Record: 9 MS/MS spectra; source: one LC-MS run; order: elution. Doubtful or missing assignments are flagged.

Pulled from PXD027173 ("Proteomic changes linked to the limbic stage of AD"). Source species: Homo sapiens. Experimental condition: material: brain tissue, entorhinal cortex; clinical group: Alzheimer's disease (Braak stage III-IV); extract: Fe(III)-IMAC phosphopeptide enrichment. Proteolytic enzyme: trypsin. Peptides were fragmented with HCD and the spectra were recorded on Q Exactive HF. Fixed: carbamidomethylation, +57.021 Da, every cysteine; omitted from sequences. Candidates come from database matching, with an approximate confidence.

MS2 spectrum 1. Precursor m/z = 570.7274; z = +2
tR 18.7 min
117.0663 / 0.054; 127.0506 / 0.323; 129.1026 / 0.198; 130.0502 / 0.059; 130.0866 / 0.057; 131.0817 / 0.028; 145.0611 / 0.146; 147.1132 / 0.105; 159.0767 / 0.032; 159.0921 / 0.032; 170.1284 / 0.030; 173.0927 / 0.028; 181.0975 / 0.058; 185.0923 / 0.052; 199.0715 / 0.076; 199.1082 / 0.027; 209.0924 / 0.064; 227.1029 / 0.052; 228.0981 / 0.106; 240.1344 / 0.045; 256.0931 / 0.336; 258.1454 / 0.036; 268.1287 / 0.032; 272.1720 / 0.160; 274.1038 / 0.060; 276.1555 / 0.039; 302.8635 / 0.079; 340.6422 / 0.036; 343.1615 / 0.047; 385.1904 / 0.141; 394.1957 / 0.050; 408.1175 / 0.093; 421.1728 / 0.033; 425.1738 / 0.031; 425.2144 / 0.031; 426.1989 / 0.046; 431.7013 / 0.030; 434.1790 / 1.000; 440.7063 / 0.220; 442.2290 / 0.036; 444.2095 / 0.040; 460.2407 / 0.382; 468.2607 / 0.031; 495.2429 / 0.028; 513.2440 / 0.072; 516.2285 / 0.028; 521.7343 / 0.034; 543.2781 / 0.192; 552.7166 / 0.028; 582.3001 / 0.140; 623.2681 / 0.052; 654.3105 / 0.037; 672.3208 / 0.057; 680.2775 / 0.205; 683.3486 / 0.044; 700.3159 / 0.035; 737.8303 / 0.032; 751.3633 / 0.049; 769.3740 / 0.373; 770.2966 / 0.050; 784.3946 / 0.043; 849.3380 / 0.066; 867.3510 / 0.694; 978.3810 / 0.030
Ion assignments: 147.1132 y1 +K | 276.1555 y2 +E | 460.2407 y4 +PS | 770.2966 y6 +ET[Phospho] | 867.3510 y7 +P | 434.1790 y7^2+ | 145.0611 b2 +GS | 274.1038 b3 +E | 129.1026 y1-18 | 130.0866 y1-17 | 258.1454 y2-18 | 442.2290 y4-18 | 543.2781 y5-98 | 672.3208 y6-98 | 769.3740 y7-98 | 849.3380 y7-18 | 385.1904 y7-98^2+ | 425.1738 y7-18^2+ | 978.3810 y8-18 | 127.0506 b2-18 | 256.0931 b3-18 | 117.0663 a2 | 521.7343 precursor-98^2+ | 185.0923 internal PS | 199.1082 internal EP-28 | 209.0924 internal EP-18 | 227.1029 internal EP | 408.1175 internal PET[Phospho]
Proposed peptides:
- GSEPET[Phospho]PSEK (99%)
Bond coverage: 6 of 9; Organism: Homo sapiens; Order not shown by the fragments: G1-S2, E5-T6, P7-S8

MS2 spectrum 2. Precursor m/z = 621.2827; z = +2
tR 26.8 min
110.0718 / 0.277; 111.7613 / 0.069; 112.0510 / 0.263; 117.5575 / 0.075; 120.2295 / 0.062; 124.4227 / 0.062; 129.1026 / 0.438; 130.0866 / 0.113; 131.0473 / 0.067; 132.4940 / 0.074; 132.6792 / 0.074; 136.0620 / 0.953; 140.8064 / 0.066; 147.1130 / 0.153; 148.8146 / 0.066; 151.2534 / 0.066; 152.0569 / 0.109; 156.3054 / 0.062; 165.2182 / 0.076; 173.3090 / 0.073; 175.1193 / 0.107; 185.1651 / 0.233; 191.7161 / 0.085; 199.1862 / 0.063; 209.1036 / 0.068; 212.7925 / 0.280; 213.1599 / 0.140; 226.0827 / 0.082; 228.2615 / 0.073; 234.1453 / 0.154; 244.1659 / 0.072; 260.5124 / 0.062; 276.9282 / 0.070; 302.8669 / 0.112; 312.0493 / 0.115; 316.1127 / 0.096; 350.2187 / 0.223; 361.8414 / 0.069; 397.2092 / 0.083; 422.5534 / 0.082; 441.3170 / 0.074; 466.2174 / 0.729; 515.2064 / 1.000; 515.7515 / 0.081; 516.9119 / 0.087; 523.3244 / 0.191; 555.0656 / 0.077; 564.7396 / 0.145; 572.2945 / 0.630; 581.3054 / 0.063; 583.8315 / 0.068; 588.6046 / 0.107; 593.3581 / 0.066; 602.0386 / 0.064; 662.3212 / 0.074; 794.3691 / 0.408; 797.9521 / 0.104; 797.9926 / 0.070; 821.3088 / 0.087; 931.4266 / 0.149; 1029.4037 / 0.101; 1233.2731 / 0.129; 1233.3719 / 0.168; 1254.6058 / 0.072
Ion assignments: 147.1130 y1 +K | 234.1453 y2 +S | 397.2092 y3 +Y | 821.3088 y6 +S[Phospho]EQ | 1029.4037 y8 +HA | 515.2064 y8^2+ | 564.7396 y9^2+ +V | 213.1599 b2 +LV | 350.2187 b3 +H | 129.1026 y1-18 | 130.0866 y1-17 | 794.3691 y7-98 | 931.4266 y8-98 | 466.2174 y8-98^2+ | 515.7515 y9-98^2+ | 185.1651 a2 | 572.2945 precursor-98^2+ | 209.1036 internal HA | 110.0718 immonium H
Proposed peptides:
- LVHAS[Phospho]EQYSK (99%)
Bond coverage: 7 of 9; Organism: Homo sapiens; Order not shown by the fragments: S5-Q7

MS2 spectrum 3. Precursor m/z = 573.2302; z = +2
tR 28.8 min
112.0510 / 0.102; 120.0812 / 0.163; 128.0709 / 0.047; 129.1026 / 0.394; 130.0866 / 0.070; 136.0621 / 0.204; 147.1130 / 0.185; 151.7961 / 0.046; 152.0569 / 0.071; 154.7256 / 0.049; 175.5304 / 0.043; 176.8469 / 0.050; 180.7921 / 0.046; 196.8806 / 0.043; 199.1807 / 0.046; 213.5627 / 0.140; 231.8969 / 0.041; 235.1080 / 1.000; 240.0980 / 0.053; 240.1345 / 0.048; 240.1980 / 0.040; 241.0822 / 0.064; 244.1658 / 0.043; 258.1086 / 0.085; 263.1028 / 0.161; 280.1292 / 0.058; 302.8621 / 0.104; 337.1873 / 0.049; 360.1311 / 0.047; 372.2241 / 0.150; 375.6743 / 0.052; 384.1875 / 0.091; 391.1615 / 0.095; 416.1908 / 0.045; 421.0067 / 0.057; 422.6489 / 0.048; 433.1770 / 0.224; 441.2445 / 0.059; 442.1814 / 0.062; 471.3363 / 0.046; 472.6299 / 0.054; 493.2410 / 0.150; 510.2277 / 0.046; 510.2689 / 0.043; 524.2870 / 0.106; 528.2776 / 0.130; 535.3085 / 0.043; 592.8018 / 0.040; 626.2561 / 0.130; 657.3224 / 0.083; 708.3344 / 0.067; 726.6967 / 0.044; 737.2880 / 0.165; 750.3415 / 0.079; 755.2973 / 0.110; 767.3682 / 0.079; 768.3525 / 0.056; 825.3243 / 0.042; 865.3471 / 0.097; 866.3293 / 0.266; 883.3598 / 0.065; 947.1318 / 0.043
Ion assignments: 147.1130 y1 +K | 372.2241 y3 +PQ | 626.2561 y5 +SS[Phospho] | 755.2973 y6 +E | 883.3598 y7 +Q | 442.1814 y7^2+ | 263.1028 b2 +DF | 391.1615 b3 +Q | 129.1026 y1-18 | 130.0866 y1-17 | 441.2445 y4-98 | 528.2776 y5-98 | 657.3224 y6-98 | 737.2880 y6-18 | 865.3471 y7-18 | 866.3293 y7-17 | 433.1770 y7-18^2+ | 235.1080 a2 | 240.0980 internal QE-18 | 258.1086 internal QE | 120.0812 immonium F
Proposed peptides:
- DFQESS[Phospho]PQK (98%)
Bond coverage: 5 of 8; Organism: Homo sapiens; Order not shown by the fragments: D1-F2, S5-S6, P7-Q8

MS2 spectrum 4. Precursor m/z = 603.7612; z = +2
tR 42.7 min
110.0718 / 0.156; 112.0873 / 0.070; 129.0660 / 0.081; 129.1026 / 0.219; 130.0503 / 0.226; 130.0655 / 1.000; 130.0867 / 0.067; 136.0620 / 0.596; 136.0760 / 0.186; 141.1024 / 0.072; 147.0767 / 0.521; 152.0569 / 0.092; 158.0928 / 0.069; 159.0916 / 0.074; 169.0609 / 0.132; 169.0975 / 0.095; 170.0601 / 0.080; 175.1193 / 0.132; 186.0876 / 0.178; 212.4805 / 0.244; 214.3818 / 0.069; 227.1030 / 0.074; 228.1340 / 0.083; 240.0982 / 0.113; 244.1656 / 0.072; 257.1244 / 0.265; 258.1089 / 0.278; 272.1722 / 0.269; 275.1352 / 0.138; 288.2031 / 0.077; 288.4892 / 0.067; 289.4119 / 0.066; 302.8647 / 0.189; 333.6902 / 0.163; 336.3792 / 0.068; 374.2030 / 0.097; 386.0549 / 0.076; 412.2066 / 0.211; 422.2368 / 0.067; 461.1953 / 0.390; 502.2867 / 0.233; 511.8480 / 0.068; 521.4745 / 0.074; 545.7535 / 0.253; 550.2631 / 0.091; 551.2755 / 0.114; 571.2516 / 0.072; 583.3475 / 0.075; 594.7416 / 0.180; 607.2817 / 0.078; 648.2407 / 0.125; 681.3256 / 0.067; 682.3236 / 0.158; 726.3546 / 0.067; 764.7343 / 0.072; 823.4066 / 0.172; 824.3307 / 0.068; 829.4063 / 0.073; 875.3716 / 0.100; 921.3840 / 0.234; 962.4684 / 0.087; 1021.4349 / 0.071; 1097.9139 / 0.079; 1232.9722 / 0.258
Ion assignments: 147.0767 y1 +Q | 275.1352 y2 +Q | 374.2030 y3 +V | 1021.4349 y9 | 186.0876 b2 +GQ | 129.0660 y1-18 | 130.0503 y1-17 | 257.1244 y2-18 | 258.1089 y2-17 | 169.0609 b2-17 | 607.2817 b7-98 | 962.4684 b10-98 | 158.0928 a2
Proposed peptides:
- GQPS[Phospho]PSAQVQQ (70%)
- GQPSPS[Phospho]AQVQQ (30%)
The fragments leave the site open.
Organism: Homo sapiens

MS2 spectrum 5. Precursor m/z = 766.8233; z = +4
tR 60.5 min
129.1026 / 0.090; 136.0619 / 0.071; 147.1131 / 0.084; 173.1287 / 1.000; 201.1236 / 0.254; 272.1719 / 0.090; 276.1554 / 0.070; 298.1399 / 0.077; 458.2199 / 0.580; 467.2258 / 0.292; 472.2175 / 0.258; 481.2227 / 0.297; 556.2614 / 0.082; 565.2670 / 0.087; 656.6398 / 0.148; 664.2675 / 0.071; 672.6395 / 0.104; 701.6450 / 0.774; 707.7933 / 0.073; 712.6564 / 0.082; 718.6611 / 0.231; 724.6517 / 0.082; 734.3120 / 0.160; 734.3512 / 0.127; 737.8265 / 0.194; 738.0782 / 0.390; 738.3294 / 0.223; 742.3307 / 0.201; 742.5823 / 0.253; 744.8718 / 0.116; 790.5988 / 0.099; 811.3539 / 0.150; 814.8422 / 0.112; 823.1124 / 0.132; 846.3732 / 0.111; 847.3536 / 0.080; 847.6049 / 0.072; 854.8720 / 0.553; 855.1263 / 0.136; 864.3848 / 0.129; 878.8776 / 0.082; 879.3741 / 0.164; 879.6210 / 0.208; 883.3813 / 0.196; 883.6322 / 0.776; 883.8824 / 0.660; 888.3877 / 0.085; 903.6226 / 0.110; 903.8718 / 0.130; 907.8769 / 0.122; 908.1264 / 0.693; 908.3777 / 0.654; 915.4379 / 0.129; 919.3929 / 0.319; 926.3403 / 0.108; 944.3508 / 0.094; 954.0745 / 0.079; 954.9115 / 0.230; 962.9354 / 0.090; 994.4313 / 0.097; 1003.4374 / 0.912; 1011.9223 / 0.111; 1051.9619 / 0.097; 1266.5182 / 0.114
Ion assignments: 147.1131 y1 +K | 276.1554 y2 +E | 1266.5182 y10 | 811.3539 y14^2+ | 854.8720 y15^2+ +S | 919.3929 y16^2+ +E | 954.9115 y17^2+ +A | 1003.4374 y18^2+ +P | 1051.9619 y19^2+ +P | 701.6450 y19^3+ | 814.8422 b15^2+ | 129.1026 y1-18 | 994.4313 y18-18^2+ | 664.2675 b6-98 | 864.3848 b8-98 | 944.3508 b8-18 | 481.2227 b9-98^2+ | 565.2670 b11-98^2+ | 742.3307 precursor-98^4+ | 298.1399 internal PAE | 742.5823 precursor-98^4+ 13C
Proposed peptides:
- EQS[Phospho]HAEISPPAESGQAVEECKEEGEEK (45%)
- EQSHAEIS[Phospho]PPAESGQAVEECKEEGEEK (45%)
The fragments leave the site open.
Organism: Homo sapiens

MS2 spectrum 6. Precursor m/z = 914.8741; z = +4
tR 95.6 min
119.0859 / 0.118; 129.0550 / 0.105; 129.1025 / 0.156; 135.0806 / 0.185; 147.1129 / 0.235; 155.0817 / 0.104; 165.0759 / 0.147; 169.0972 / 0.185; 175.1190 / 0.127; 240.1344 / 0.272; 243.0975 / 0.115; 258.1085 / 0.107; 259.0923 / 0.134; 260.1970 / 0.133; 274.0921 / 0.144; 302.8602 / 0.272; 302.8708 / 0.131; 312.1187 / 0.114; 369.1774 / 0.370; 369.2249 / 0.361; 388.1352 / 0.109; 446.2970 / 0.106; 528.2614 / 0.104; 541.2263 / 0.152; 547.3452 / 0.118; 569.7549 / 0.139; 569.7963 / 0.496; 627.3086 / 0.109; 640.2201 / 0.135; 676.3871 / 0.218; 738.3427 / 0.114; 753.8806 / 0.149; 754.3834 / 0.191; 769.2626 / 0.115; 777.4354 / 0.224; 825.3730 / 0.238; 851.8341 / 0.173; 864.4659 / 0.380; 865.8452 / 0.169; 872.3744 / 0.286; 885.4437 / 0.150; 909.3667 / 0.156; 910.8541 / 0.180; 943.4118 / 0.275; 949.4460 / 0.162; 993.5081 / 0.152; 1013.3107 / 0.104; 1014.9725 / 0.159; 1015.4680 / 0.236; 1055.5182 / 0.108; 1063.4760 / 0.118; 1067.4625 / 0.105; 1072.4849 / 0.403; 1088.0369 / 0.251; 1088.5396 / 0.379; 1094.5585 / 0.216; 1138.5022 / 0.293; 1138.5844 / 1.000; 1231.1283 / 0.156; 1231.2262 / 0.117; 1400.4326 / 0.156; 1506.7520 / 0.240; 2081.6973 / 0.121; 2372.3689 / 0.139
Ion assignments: 147.1129 y1 +K | 260.1970 y2 +L | 446.2970 y4 +SV | 547.3452 y5 +T | 676.3871 y6 +E | 777.4354 y7 +T | 864.4659 y8 +S | 993.5081 y9 +E | 1094.5585 y10 +T | 949.4460 y17^2+ | 1014.9725 y18^2+ +M | 1072.4849 y19^2+ +D | 1013.3107 b8 | 1400.4326 b11 +EEE | 129.1025 y1-18 | 1063.4760 y19-18^2+ | 388.1352 internal EEE | 1015.4680 y18^2+ 13C
Proposed peptides:
- ESES[Phospho]DQEQEEEIDMTSEKNDETESTETSVLK (50%)
- ES[Phospho]ESDQEQEEEIDMTSEKNDETESTETSVLK (40%)
The fragments leave the site open.
Organism: Homo sapiens

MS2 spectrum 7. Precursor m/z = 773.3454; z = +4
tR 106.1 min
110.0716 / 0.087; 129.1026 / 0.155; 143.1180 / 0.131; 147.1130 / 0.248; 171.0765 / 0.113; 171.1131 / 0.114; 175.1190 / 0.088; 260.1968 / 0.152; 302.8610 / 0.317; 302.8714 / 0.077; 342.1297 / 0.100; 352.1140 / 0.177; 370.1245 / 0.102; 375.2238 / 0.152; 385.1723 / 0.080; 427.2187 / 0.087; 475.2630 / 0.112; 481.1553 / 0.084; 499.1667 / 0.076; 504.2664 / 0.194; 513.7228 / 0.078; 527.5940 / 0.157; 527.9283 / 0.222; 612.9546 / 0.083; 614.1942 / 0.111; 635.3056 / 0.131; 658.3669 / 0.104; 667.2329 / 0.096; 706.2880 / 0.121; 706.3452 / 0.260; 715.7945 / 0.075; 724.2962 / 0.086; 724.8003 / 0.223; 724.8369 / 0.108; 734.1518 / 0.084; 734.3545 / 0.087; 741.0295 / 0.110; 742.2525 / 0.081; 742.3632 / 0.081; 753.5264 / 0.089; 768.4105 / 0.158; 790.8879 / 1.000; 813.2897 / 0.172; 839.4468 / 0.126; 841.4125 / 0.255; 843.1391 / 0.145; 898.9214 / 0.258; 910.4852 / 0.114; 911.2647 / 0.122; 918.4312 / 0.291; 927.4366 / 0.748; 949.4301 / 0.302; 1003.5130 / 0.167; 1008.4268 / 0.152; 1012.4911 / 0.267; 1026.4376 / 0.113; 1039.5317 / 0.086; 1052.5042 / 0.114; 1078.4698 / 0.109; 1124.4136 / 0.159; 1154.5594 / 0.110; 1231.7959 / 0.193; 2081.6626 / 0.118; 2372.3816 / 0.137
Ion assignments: 175.1190 y1 +R | 475.2630 y4 +TQA | 768.4105 y7 +GHV | 839.4468 y8 +A | 910.4852 y9 +A | 1039.5317 y10 +E | 1154.5594 y11 +D | 742.3632 y14^2+ +SLE | 790.8879 y15^2+ +P | 527.5940 y15^3+ | 841.4125 y16^2+ +T | 898.9214 y17^2+ +D | 927.4366 y18^2+ +G | 1012.4911 y20^2+ +GI | 667.2329 b6 | 1124.4136 b11 | 918.4312 y18-18^2+ | 171.0765 b2-98 | 1026.4376 b11-98 | 143.1180 internal GI-28 | 171.1131 internal GI | 427.2187 internal PSLE | 110.0716 immonium H | 527.9283 y15^3+ 13C
Proposed peptides:
- ST[Phospho]PTAEAEEAGIGDTPSLEDEAAGHVTQAR (60%)
- S[Phospho]TPTAEAEEAGIGDTPSLEDEAAGHVTQAR (30%)
- STPT[Phospho]AEAEEAGIGDTPSLEDEAAGHVTQAR (10%)
The fragments leave the site open.
Organism: Homo sapiens

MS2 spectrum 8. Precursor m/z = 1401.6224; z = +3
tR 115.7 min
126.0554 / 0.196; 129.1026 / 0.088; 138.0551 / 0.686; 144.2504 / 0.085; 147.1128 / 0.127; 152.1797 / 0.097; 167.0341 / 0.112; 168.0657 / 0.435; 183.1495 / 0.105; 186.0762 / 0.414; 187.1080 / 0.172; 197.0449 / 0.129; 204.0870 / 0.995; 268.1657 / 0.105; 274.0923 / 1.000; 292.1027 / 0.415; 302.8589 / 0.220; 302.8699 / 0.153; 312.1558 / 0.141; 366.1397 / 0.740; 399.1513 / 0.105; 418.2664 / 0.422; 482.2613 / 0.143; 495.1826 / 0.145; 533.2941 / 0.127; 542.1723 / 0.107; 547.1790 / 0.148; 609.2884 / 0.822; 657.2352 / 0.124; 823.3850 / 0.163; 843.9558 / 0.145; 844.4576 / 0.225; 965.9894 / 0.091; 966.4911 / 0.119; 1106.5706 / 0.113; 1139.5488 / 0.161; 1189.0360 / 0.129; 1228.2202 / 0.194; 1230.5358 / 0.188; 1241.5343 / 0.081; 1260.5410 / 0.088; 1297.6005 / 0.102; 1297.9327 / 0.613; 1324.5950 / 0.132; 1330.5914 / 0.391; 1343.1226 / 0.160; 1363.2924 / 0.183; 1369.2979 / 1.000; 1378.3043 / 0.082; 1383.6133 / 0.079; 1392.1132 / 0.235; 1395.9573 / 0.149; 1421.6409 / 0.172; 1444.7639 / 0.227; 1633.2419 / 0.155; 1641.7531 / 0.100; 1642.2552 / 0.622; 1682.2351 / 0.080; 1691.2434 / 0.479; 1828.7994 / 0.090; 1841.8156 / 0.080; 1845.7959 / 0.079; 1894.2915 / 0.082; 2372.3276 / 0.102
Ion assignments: 147.1128 y1 +K | 418.2664 y4 +GTI | 533.2941 y5 +D | 1106.5706 y11 | 1444.7639 y14 +PLQ | 843.9558 y16^2+ +NK | 965.9894 y18^2+ +ED | 312.1558 b3 +DVP | 482.2613 b5 +LG | 823.3850 b8 +PED | 1421.6409 b13 | 129.1026 y1-18 | 1139.5488 y21-98^2+ | 1641.7531 y30-98^2+ | 1682.2351 y30-17^2+ | 187.1080 a2 | 1395.9573 precursor-17^3+ | 844.4576 y16^2+ 13C | 966.4911 y18^2+ 13C
Proposed peptides:
- DVPLGPEDPKEEDGSFDYS[Phospho]DEDNKPLQGSQTSLDGTIK (70%)
- DVPLGPEDPKEEDGS[Phospho]FDYSDEDNKPLQGSQTSLDGTIK (10%)
- DVPLGPEDPKEEDGSFDY[Phospho]SDEDNKPLQGSQTSLDGTIK (5%)
The fragments leave the site open.
Organism: Homo sapiens

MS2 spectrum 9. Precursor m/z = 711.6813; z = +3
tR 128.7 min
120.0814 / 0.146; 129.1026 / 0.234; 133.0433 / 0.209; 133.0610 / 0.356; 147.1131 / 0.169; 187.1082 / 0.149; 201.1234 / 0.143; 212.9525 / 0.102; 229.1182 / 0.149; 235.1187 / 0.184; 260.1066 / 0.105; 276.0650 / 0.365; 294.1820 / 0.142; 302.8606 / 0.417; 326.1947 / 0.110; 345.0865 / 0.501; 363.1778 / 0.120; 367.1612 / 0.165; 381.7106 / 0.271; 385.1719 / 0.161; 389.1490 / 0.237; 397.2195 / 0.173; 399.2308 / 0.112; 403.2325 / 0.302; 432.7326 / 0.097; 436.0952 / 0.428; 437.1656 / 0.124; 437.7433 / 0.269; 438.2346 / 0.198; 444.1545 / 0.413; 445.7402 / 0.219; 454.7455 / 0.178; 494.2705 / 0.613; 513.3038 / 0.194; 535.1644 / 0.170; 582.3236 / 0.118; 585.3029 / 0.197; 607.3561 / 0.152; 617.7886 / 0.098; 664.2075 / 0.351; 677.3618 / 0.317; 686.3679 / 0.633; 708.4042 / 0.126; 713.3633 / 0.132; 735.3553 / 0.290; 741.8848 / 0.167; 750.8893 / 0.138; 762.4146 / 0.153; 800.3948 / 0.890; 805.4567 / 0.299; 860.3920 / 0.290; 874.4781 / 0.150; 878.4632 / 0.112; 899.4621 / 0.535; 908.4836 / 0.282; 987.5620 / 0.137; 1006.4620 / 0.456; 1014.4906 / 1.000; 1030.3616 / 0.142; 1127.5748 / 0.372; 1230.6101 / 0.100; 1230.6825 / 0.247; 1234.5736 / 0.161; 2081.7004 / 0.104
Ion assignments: 147.1131 y1 +K | 294.1820 y2 +F | 438.2346 y4 +GS | 585.3029 y5 +F | 713.3633 y6 +Q | 800.3948 y7 +S | 899.4621 y8 +V | 1014.4906 y9 +D | 1127.5748 y10 +I | 513.3038 b5 | 1006.4620 b9 | 1234.5736 b11 +ID | 617.7886 b11^2+ | 129.1026 y1-18 | 582.3236 b6-98 | 908.4836 b9-98 | 454.7455 b9-98^2+ | 120.0814 immonium F
Proposed peptides:
- KLGDVS[Phospho]PTQIDVSQFGSFK (98%)
Bond coverage: 10 of 18; Organism: Homo sapiens; Order not shown by the fragments: K1-V5, S6-Q9, G16-S17